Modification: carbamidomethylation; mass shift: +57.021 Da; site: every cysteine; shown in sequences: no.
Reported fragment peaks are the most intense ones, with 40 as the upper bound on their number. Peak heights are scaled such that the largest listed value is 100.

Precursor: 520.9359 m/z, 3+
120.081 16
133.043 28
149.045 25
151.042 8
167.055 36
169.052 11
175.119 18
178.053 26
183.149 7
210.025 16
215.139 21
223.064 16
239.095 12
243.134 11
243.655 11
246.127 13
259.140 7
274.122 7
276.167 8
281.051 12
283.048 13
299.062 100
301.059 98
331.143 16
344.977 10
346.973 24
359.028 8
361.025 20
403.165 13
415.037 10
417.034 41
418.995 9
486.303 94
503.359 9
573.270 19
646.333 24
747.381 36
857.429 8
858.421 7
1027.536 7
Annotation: immonium C(cam) (133.043) | y1 (175.119) | a2 (215.139) | b2 (243.134) | y4++ (243.655) | y2-NH3 (259.140) | y2 (276.167) | CLG internal (331.143) | b3 (403.165) | y4 (486.303) | b5 (573.270) | y5 (646.333) | y6 (747.381) | y7-H2O (857.429) | y7-NH3 (858.421) | y9-H2O (1027.536)
Peptide call: LECLGLQTCPITR (prob. 99%)
Mods: only the fixed ones
Formula: C65H113N19O21S2
Calculated monoisotopic mass: 1559.7800 Da
Matched intensity: 38%
Backbone bonds with an ion: 8 of 12
Protein match: NACHT, LRR and PYD domains-containing protein 9 (NLRP9, Q7RTR0)
Protein positions: 887-899
Species: Homo sapiens
Residues whose order the peaks leave open: L1-E2, L4-G5, L6-Q7, P10-I11

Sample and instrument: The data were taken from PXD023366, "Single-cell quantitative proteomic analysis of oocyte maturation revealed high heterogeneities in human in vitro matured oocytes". Derived from Homo sapiens. Conditions of this sample: material: oocyte (single cell); time: germinal vesicle stage; treatment: none (immature). Digestion was done with trypsin. How were the spectra acquired? On Q Exactive HF, using HCD.